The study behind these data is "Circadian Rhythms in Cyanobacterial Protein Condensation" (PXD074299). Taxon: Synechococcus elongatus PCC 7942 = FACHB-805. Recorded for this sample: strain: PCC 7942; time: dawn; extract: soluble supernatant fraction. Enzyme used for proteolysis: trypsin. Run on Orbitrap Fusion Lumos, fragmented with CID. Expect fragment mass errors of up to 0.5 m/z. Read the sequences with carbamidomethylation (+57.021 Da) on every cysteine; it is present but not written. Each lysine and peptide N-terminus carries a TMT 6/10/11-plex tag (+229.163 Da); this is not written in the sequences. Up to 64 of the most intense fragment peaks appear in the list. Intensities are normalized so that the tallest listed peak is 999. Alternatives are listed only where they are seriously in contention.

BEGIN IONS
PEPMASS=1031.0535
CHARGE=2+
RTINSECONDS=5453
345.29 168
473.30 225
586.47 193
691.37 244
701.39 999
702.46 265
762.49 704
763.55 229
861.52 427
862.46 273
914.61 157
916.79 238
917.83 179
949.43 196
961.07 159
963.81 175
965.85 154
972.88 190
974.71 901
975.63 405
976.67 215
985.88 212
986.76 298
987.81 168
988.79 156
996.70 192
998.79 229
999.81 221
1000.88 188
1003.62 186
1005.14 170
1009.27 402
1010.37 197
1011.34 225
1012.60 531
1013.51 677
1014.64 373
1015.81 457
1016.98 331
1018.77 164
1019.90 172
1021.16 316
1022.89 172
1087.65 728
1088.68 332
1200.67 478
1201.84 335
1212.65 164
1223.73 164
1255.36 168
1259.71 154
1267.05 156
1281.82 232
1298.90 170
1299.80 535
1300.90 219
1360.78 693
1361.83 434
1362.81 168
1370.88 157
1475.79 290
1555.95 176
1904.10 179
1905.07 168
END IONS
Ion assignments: 691.37: y6; 762.49: y7; 861.52: y8; 974.71: y9; 1360.78: y12; 1475.79: y13; 345.29: b1; 473.30: b2; 586.47: b3; 701.39: b4; 1299.80: b9; 1370.88: b10; 1555.95: b12; 1281.82: b9-H2O; 1087.65: y10 or b7; 1200.67: y11 or b8; 702.46: b4 isotope; 763.55: y7 isotope; 862.46: y8 isotope; 975.63: y9 isotope; 1300.90: b9 isotope; 1361.83: y12 isotope
First choice: DQIDCLILVAANPSFR
Confidence: confident
Mods: only the fixed ones; Formula: C88[13C]4H150N23[15N]O27S; Monoisotopic mass: 2060.0928 Da; Error: -0.1 ppm; Explained intensity: 48%; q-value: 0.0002; Observed mass: 2060.092 Da